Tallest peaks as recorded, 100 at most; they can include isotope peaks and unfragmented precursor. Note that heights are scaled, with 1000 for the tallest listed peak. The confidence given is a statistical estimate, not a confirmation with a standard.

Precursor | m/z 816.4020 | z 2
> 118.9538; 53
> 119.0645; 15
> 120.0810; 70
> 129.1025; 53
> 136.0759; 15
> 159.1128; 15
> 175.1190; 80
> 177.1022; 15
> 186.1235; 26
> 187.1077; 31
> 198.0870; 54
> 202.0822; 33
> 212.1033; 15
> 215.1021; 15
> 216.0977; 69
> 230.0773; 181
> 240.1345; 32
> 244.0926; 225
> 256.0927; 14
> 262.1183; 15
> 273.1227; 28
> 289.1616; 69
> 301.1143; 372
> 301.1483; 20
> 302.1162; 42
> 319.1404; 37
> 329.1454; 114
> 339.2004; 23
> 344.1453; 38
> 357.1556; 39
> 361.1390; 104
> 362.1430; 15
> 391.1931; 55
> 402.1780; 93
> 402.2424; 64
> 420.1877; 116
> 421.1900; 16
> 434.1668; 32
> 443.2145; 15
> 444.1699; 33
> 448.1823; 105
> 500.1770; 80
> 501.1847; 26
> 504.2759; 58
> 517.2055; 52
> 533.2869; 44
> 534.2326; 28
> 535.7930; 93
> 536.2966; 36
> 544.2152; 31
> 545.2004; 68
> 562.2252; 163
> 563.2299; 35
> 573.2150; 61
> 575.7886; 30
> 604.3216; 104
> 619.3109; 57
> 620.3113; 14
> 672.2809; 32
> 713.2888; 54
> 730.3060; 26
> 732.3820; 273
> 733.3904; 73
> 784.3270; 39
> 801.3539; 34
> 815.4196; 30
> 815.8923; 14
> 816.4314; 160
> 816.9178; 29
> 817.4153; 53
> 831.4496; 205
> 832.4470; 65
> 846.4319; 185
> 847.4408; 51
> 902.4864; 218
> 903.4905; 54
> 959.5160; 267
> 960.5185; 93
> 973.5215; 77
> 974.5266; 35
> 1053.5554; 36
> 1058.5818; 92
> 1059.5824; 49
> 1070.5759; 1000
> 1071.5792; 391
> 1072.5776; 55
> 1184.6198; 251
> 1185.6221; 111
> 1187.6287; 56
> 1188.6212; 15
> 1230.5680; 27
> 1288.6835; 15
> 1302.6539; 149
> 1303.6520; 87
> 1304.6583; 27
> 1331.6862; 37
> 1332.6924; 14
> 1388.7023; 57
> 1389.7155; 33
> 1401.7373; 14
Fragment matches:
| m/z | ion |
|---|---|
| 120.0810 | imm. F |
| 175.1190 | y1 |
| 212.1033 | NP internal |
| 216.0977 | a2 |
| 240.1345 | PAA internal |
| 244.0926 | b2 |
| 262.1183 | FN internal |
| 273.1227 | a3 |
| 289.1616 | y2 |
| 301.1143 | b3 |
| 302.1162 | b3 isotope |
| 319.1404 | GFN internal |
| 339.2004 | PAAV internal |
| 402.2424 | y3 |
| 420.1877 | a4 |
| 421.1900 | a4 isotope |
| 434.1668 | DGFN internal |
| 448.1823 | b4 |
| 533.2869 | y4 |
| 534.2326 | a5 |
| 535.7930 | y10^2 |
| 536.2966 | y10^2 isotope |
| 544.2152 | b5-H2O |
| 545.2004 | b5-NH3 |
| 562.2252 | b5 |
| 563.2299 | b5 isotope |
| 604.3216 | y5 |
| 713.2888 | b7-NH3 |
| 732.3820 | y6 |
| 733.3904 | y6 isotope |
| 784.3270 | b8-NH3 |
| 801.3539 | b8 |
| 831.4496 | y7 |
| 832.4470 | y7 isotope |
| 902.4864 | y8 |
| 903.4905 | y8 isotope |
| 973.5215 | y9 |
| 974.5266 | y9 isotope |
| 1053.5554 | y10-NH3 |
| 1070.5759 | y10 |
| 1071.5792 | y10 isotope |
| 1072.5776 | y10 2nd isotope |
| 1184.6198 | y11 |
| 1185.6221 | y11 isotope |
| 1331.6862 | y12 |
| 1332.6924 | y12 isotope |
| 1388.7023 | y13 |
| 1389.7155 | y13 isotope |
Suggested sequence: [Carbamidomethyl]-ADGFNPAAVQAMINR (0.45); AD[Carbamidomethyl]GFNPAAVQAMINR (0.20)

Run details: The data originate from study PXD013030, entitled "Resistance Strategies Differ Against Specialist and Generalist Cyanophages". Conditions of this sample: organism: Synechococcus; treatment: cyanophage infection. Proteins were proteolysed with trypsin. Fragmentation: HCD; instrument: Q Exactive.